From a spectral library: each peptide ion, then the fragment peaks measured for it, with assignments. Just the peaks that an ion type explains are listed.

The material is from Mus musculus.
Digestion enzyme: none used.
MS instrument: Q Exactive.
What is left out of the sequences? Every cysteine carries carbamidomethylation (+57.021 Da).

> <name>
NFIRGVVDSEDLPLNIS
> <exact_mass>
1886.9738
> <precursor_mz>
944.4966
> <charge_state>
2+
"ProductMz","RA","Annotation"
"120.081","11","F immonium"
"183.149","15","internal LP-CO"
"200.139","15","internal LN-CO"
"201.123","5","y2-H2O"
"211.144","20","internal LP"
"219.133","2","y2"
"228.134","11","internal LN"
"229.118","2","internal DL"
"234.124","4","a2"
"262.118","3","b2"
"325.187","63","internal PLN"
"332.110","2","internal DSE"
"438.272","19","internal LPLN"
"447.133","2","internal DSED"
"526.289","3","y5-NH3"
"531.300","3","b4"
"543.312","15","y5"
"550.775","2","b10-NH3^2+"
"588.322","2","b5"
"687.391","2","b6"
"786.458","6","b7"
"901.488","18","b8"
"1232.589","100","b11"
"1327.650","3","b12-H2O"
"1345.668","52","b12"
Est. probability: 0.99

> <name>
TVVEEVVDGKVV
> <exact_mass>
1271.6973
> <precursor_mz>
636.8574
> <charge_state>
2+
"ProductMz","RA","Annotation"
"102.055","6","E immonium"
"118.086","5","y1"
"173.128","100","a2"
"183.113","3","b2-H2O"
"186.123","14","internal GK"
"201.123","79","b2"
"217.154","6","y2"
"229.118","21","internal VE"
"259.092","6","internal EE"
"285.190","3","internal GKV"
"300.190","7","b3"
"301.151","10","internal DGK"
"314.170","3","internal VVD"
"340.149","3","internal VEE-H2O"
"358.160","23","internal VEE"
"400.218","16","internal VDGK"
"402.271","10","y4"
"429.234","7","b4"
"457.229","12","internal VVEE"
"499.285","13","y5-H2O"
"517.299","9","y5"
"540.267","5","b5-H2O"
"558.278","5","b5"
"598.354","6","y6-H2O"
"616.364","8","y6"
"715.431","5","y7"
"844.482","5","y8"
"955.502","14","y9-H2O"
"973.516","5","y9"
"1072.578","6","y10"
Est. probability: 0.99

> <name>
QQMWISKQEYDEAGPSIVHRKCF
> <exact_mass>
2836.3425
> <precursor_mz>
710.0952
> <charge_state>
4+
"ProductMz","RA","Annotation"
"101.069","21","a1"
"102.056","11","E immonium"
"104.053","23","M immonium"
"110.071","9","H immonium"
"129.066","19","internal AG"
"136.075","42","Y immonium"
"159.092","60","W immonium"
"216.134","29","internal SK"
"239.114","23","b2-H2O"
"240.098","50","b2-NH3"
"245.077","10","internal DE"
"257.124","17","b2"
"279.097","8","internal YD"
"290.132","20","internal MW-CO"
"318.127","27","internal MW"
"326.116","10","y2"
"344.192","7","internal SKQ"
"370.153","12","b3-H2O"
"371.137","28","b3-NH3"
"454.210","9","y3"
"556.234","18","b4-H2O"
"557.219","33","b4-NH3"
"610.313","29","y4"
"669.316","23","b5-H2O"
"747.373","85","y5"
"846.441","80","y6"
"959.525","20","y7"
"1012.499","8","b8-H2O"
"1046.553","16","y8"
"1143.606","88","y9"
"1200.641","100","y10"
"1382.696","34","y12-H2O"
"1400.696","46","y12"
"1419.643","9","b11-H2O"
"1515.738","77","y13"
"1678.800","74","y14"
"1789.819","18","y15-H2O"
"1807.841","54","y15"
"1917.900","13","y16-H2O"
"1918.877","62","y16-NH3"
"1935.895","42","y16"
"2046.963","13","y17-NH3"
"2063.985","34","y17"
"2151.031","65","y18"
Est. probability: 0.99

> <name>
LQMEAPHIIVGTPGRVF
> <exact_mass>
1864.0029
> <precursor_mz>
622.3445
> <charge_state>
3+
"ProductMz","RA","Annotation"
"101.070","10","Q immonium"
"102.056","9","E immonium"
"110.072","28","H immonium"
"120.081","49","F immonium"
"166.086","12","y1"
"199.180","11","internal II-CO"
"207.125","6","internal PH-CO"
"223.155","10","internal HI-CO"
"225.123","20","b2-NH3"
"227.175","14","internal II"
"235.119","38","internal PH"
"242.150","48","b2"
"251.151","9","internal HI"
"261.090","8","internal ME"
"288.169","6","y5^2+"
"332.129","5","internal MEA"
"348.202","14","internal PHI"
"395.190","6","b7-H2O^2+"
"404.195","5","b7^2+"
"435.198","4","internal EAPH"
"575.331","40","y5"
"715.380","5","y7-H2O"
"733.396","62","y7"
"790.363","4","b7-NH3"
"815.447","4","y8-NH3"
"832.468","64","y8"
"867.452","9","y16-H2O^2+"
"945.548","100","y9"
"1058.627","37","y10"
"1195.685","5","y11"
"1292.731","29","y12"
"1623.861","25","y15"
"1734.897","11","y16-NH3"
Est. probability: 0.99